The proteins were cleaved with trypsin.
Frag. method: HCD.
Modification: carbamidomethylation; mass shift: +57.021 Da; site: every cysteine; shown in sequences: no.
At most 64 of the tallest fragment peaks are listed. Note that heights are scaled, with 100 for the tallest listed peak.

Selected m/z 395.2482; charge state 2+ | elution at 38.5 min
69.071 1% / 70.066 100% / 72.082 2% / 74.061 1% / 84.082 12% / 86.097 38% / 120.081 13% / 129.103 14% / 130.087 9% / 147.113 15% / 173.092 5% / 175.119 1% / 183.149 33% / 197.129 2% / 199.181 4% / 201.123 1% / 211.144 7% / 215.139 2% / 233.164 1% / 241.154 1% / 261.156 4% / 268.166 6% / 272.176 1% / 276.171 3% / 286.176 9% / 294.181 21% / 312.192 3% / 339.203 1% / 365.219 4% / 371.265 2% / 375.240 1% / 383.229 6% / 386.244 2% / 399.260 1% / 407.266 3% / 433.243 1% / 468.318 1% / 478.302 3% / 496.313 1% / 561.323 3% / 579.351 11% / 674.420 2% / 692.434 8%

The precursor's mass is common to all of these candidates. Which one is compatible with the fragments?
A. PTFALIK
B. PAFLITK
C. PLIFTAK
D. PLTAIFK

Answer: D
The counts of b and y ions that match are 2 for A, 2 for B, 4 for C and 10 for D.

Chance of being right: 99%
Assignments: Imm-P = 70.066; Imm-T = 74.061; Imm-K-NH3 = 84.082; Imm-L/I = 86.097; Imm-F = 120.081; y1-H2O = 129.103; y1-NH3 = 130.087; y1 = 147.113; internal-TA = 173.092; a2 = 183.149; internal-LT-H2O = 197.129; b2 = 211.144; internal-LT = 215.139; internal-LTA-H2O = 268.166; y2-H2O = 276.171; internal-LTA = 286.176; y2 = 294.181; b3 = 312.192; b4-H2O = 365.219; b4 = 383.229; precursor-H2O^2 = 386.244; internal-LTAI = 399.260; y3 = 407.266; internal-TAIF = 433.243; a5 = 468.318; y4 = 478.302; b5 = 496.313; y5 = 579.351; y6-H2O = 674.420; y6 = 692.434